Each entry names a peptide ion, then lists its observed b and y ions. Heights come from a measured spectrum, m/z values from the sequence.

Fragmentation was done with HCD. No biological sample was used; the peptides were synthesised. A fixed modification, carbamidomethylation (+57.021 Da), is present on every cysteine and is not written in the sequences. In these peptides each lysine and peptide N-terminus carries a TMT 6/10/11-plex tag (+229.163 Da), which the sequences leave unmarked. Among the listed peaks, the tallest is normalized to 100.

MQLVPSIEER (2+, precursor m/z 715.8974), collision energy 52
175.12 Th, 65 "y1" / 304.16 Th, 35 "y2" / 361.21 Th, 70 "b1" / 433.20 Th, 3 "y3" / 489.27 Th, 100 "b2"
546.29 Th, 1 "y4" / 602.35 Th, 34 "b3" / 633.32 Th, 1 "y5" / 701.42 Th, 10 "b4" / 730.37 Th, 6 "y6"
829.44 Th, 1 "y7"

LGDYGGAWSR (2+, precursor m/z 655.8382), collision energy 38
175.12 Th, 53 "y1" / 262.15 Th, 11 "y2" / 343.25 Th, 25 "b1" / 400.28 Th, 9 "b2" / 448.23 Th, 5 "y3"
515.30 Th, 83 "b3" / 519.27 Th, 3 "y4" / 576.29 Th, 5 "y5" / 633.31 Th, 12 "y6" / 678.37 Th, 8 "b4"
735.39 Th, 9 "b5" / 792.41 Th, 39 "b6" / 796.37 Th, 100 "y7" / 863.45 Th, 54 "b7" / 911.40 Th, 5 "y8"
968.42 Th, 28 "y9" / 1049.53 Th, 8 "b8"

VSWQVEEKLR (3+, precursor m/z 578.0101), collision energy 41
175.12 Th, 100 "y1" / 288.20 Th, 11 "y2" / 323.23 Th, 21 "y3 2+" / 329.24 Th, 66 "b1" / 387.76 Th, 40 "y4 2+"
416.27 Th, 93 "b2" / 452.28 Th, 7 "y5 2+" / 501.81 Th, 11 "y6 2+" / 565.84 Th, 11 "y7 2+" / 602.35 Th, 68 "b3"
645.46 Th, 11 "y3" / 658.88 Th, 26 "y8 2+" / 702.40 Th, 89 "y9 2+" / 722.91 Th, 21 "b8 2+" / 730.41 Th, 82 "b4"
774.50 Th, 20 "y4" / 829.48 Th, 24 "b5" / 903.55 Th, 35 "y5" / 958.52 Th, 24 "b6" / 1002.61 Th, 35 "y6"
1087.56 Th, 14 "b7" / 1130.67 Th, 20 "y7" / 1316.75 Th, 8 "y8" / 1403.78 Th, 24 "y9"

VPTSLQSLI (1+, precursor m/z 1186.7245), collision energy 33
329.24 Th, 100 "b1" / 426.29 Th, 3 "b2" / 460.28 Th, 3 "y4" / 527.34 Th, 10 "b3" / 614.37 Th, 25 "b4"
727.46 Th, 28 "b5" / 855.51 Th, 35 "b6" / 858.49 Th, 28 "y8" / 942.55 Th, 32 "b7" / 1055.63 Th, 19 "b8"

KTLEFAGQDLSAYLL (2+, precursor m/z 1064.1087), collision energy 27
245.19 Th, 8 "y2" / 408.25 Th, 3 "y3" / 566.32 Th, 2 "y5" / 587.43 Th, 5 "b1" / 603.37 Th, 1 "b7 2+"
667.40 Th, 8 "b8 2+" / 679.40 Th, 1 "y6" / 688.48 Th, 1 "b2" / 724.91 Th, 67 "b9 2+" / 781.45 Th, 51 "b10 2+"
801.56 Th, 3 "b3" / 824.97 Th, 63 "b11 2+" / 860.49 Th, 100 "b12 2+" / 930.60 Th, 8 "b4" / 942.02 Th, 97 "b13 2+"
998.56 Th, 46 "b14 2+" / 1077.67 Th, 4 "b5" / 1148.71 Th, 6 "b6" / 1205.73 Th, 2 "b7" / 1333.79 Th, 2 "b8"
1448.81 Th, 3 "b9" / 1561.90 Th, 2 "b10"

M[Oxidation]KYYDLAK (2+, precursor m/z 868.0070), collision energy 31
376.28 Th, 37 "y1" / 377.21 Th, 6 "b1" / 447.31 Th, 16 "y2" / 560.40 Th, 100 "y3" / 588.31 Th, 7 "b5 2+"
644.85 Th, 2 "b6 2+" / 675.42 Th, 13 "y4" / 679.91 Th, 14 "y7 2+" / 734.46 Th, 5 "b2" / 838.49 Th, 13 "y5"
897.53 Th, 5 "b3" / 1001.55 Th, 15 "y6" / 1060.59 Th, 4 "b4" / 1175.62 Th, 42 "b5" / 1288.70 Th, 6 "b6"
1358.81 Th, 11 "y7" / 1359.74 Th, 13 "b7"

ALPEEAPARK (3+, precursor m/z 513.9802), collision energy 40
301.21 Th, 63 "b1" / 302.21 Th, 7 "y3 2+" / 350.74 Th, 10 "y4 2+" / 376.28 Th, 38 "y1" / 386.26 Th, 100 "y5 2+"
414.29 Th, 94 "b2" / 450.78 Th, 34 "y6 2+" / 511.34 Th, 2 "b3" / 563.82 Th, 77 "y8 2+" / 582.83 Th, 4 "b9 2+"
620.37 Th, 19 "y9 2+" / 640.39 Th, 42 "b4" / 700.47 Th, 7 "y4" / 769.43 Th, 35 "b5" / 771.50 Th, 5 "y5"
840.47 Th, 10 "b6" / 1029.59 Th, 2 "y7" / 1126.64 Th, 11 "y8"

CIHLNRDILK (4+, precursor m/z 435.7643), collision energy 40
320.68 Th, 17 "b3 2+" / 341.86 Th, 3 "b6 3+" / 376.28 Th, 64 "y1" / 380.20 Th, 22 "b7 3+" / 390.20 Th, 100 "b1"
413.26 Th, 3 "y8 3+" / 434.24 Th, 5 "b5 2+" / 437.29 Th, 4 "y5 2+" / 489.36 Th, 35 "y2" / 494.31 Th, 16 "y6 2+"
503.28 Th, 42 "b2" / 512.29 Th, 3 "b6 2+" / 550.85 Th, 38 "y7 2+" / 569.80 Th, 25 "b7 2+" / 602.44 Th, 10 "y3"
619.38 Th, 10 "y8 2+" / 626.35 Th, 4 "b8 2+" / 640.34 Th, 14 "b3" / 675.92 Th, 1 "y9 2+" / 682.89 Th, 2 "b9 2+"
717.47 Th, 9 "y4" / 753.43 Th, 3 "b4"

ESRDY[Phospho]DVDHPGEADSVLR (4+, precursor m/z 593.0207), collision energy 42
175.12 Th, 32 "y1" / 288.20 Th, 6 "y2" / 301.68 Th, 4 "b3 2+" / 359.19 Th, 10 "b4 2+" / 387.27 Th, 4 "y3"
446.24 Th, 3 "b2" / 472.25 Th, 9 "y9 2+" / 474.30 Th, 40 "y4" / 476.20 Th, 2 "b9 3+" / 480.70 Th, 4 "b5 2+"
527.56 Th, 2 "b11 3+" / 538.22 Th, 57 "b6 2+" / 570.57 Th, 2 "b12 3+" / 587.75 Th, 11 "b7 2+" / 589.33 Th, 17 "y5"
602.35 Th, 1 "b3" / 632.59 Th, 3 "b14 3+" / 645.27 Th, 100 "b8 2+" / 660.37 Th, 23 "y6" / 713.80 Th, 8 "b9 2+"
789.41 Th, 18 "y7" / 846.43 Th, 60 "y8" / 943.48 Th, 17 "y9" / 1075.43 Th, 5 "b6" / 1289.52 Th, 6 "b8"

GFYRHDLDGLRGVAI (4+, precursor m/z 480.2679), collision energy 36
132.10 Th, 64 "y1" / 203.14 Th, 16 "y2" / 335.84 Th, 23 "b6 3+" / 377.22 Th, 23 "b4 2+" / 411.88 Th, 14 "b8 3+"
430.89 Th, 5 "b9 3+" / 434.26 Th, 7 "b2" / 445.75 Th, 7 "b5 2+" / 503.26 Th, 79 "b6 2+" / 520.61 Th, 32 "b11 3+"
539.62 Th, 79 "b12 3+" / 572.64 Th, 100 "b13 3+" / 596.32 Th, 96 "b14 3+" / 597.32 Th, 20 "b3" / 617.31 Th, 50 "b8 2+"
645.83 Th, 11 "b9 2+" / 685.44 Th, 7 "y7" / 702.37 Th, 11 "b10 2+" / 780.42 Th, 5 "b11 2+" / 858.46 Th, 5 "b13 2+"

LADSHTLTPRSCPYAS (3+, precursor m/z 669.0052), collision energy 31
177.09 Th, 17 "y2" / 377.21 Th, 50 "b5 2+" / 427.73 Th, 83 "b6 2+" / 484.27 Th, 33 "b7 2+" / 529.32 Th, 100 "b3"
616.35 Th, 50 "b4" / 753.41 Th, 17 "b5" / 784.91 Th, 67 "b12 2+" / 914.96 Th, 67 "b14 2+" / 937.42 Th, 67 "y8"
950.48 Th, 17 "b15 2+" / 1038.47 Th, 50 "y9" / 1151.55 Th, 50 "y10" / 1252.60 Th, 33 "y11"

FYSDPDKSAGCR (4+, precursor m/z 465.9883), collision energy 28
175.12 Th, 2 "y1" / 373.86 Th, 31 "y8 3+" / 392.17 Th, 4 "y3" / 454.25 Th, 12 "y6 2+" / 463.21 Th, 3 "y4"
511.77 Th, 10 "y7 2+" / 540.30 Th, 21 "b2" / 550.24 Th, 4 "y5" / 560.29 Th, 100 "y8 2+" / 617.81 Th, 7 "y9 2+"
627.33 Th, 3 "b3" / 661.32 Th, 15 "y10 2+" / 742.36 Th, 9 "b4"